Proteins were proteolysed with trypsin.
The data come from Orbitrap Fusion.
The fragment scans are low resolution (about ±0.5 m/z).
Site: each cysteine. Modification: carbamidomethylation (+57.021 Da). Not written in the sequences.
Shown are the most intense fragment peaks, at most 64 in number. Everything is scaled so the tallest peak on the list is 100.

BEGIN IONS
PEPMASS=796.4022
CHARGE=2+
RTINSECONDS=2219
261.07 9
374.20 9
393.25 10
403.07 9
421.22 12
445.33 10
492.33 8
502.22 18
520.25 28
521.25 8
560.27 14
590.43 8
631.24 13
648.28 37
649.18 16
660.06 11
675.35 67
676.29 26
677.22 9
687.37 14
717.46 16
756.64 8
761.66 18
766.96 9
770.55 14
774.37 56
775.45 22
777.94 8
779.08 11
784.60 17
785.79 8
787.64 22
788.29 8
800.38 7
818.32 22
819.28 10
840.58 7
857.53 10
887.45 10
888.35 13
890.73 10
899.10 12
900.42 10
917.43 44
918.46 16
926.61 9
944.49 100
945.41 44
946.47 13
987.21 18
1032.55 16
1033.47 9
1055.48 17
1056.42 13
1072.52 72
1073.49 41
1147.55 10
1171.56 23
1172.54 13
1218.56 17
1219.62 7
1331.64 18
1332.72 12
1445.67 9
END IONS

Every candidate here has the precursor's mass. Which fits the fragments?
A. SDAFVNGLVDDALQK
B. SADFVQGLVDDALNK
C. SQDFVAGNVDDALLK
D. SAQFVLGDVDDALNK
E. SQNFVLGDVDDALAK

B

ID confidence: confident, 99%
What each peak is: 261.07 = y_2; 374.20 = y_3; 393.25 = a_4; 403.07 = b_4-H2O; 421.22 = b_4; 445.33 = y_4; 492.33 = a_5; 502.22 = b_5-H2O; 520.25 = b_5; 521.25 = b_5 iso1; 560.27 = y_5; 631.24 = b_6-NH3; 648.28 = b_6; 649.18 = b_6 iso1; 660.06 = y_12++; 675.35 = y_6; 676.29 = y_6 iso1; 687.37 = b_7-H2O; 717.46 = y_13++; 774.37 = y_7; 775.45 = y_7 iso1; 787.64 = prec-H2O++; 800.38 = b_8-H2O; 818.32 = b_8; 819.28 = b_8 iso1; 887.45 = y_8; 900.42 = b_9-NH3; 917.43 = b_9; 918.46 = b_9 iso1; 944.49 = y_9; 945.41 = y_9 iso1; 1032.55 = b_10; 1033.47 = b_10 iso1; 1055.48 = y_10-NH3; 1056.42 = y_10-NH3 iso1; 1072.52 = y_10; 1073.49 = y_10 iso1; 1147.55 = b_11; 1171.56 = y_11; 1172.54 = y_11 iso1; 1218.56 = b_12; 1219.62 = b_12 iso1; 1331.64 = b_13; 1332.72 = b_13 iso1; 1445.67 = b_14